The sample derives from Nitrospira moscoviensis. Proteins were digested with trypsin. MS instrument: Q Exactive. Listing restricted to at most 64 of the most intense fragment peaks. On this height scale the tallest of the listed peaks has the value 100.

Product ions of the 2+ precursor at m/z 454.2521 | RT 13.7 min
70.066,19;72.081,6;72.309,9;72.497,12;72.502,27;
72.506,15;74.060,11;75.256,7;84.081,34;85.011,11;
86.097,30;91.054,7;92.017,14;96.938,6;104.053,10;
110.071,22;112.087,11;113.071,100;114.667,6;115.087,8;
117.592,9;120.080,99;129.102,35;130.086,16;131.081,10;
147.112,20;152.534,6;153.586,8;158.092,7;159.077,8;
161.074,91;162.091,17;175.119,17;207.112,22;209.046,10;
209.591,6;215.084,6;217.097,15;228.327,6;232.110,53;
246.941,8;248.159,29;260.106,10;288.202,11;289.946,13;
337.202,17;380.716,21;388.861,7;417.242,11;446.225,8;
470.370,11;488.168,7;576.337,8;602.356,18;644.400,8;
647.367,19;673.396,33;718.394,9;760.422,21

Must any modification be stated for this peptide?
Nope.

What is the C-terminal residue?
Arginine, symbol R.

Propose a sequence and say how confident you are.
{"FSAGKELR": "99%"}

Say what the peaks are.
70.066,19 [?];72.081,6 [?];72.309,9 [?];72.497,12 [?];72.502,27 [?];
72.506,15 [?];74.060,11 [?];75.256,7 [?];84.081,34 [imm K-NH3];85.011,11 [?];
86.097,30 [imm L/I];91.054,7 [?];92.017,14 [?];96.938,6 [?];104.053,10 [?];
110.071,22 [?];112.087,11 [imm R-NH3];113.071,100 [?];114.667,6 [?];115.087,8 [?];
117.592,9 [?];120.080,99 [imm F];129.102,35 [?];130.086,16 [?];131.081,10 [?];
147.112,20 [?];152.534,6 [?];153.586,8 [?];158.092,7 [y1-NH3];159.077,8 [?];
161.074,91 [?];162.091,17 [?];175.119,17 [y1];207.112,22 [a2];209.046,10 [?];
209.591,6 [?];215.084,6 [?];217.097,15 [b2-H2O];228.327,6 [?];232.110,53 [?];
246.941,8 [?];248.159,29 [?];260.106,10 [?];288.202,11 [y2];289.946,13 [?];
337.202,17 [y6²⁺];380.716,21 [y7²⁺];388.861,7 [?];417.242,11 [y3];446.225,8 [?];
470.370,11 [?];488.168,7 [?];576.337,8 [?];602.356,18 [y5];644.400,8 [?];
647.367,19 [?];673.396,33 [y6];718.394,9 [?];760.422,21 [y7]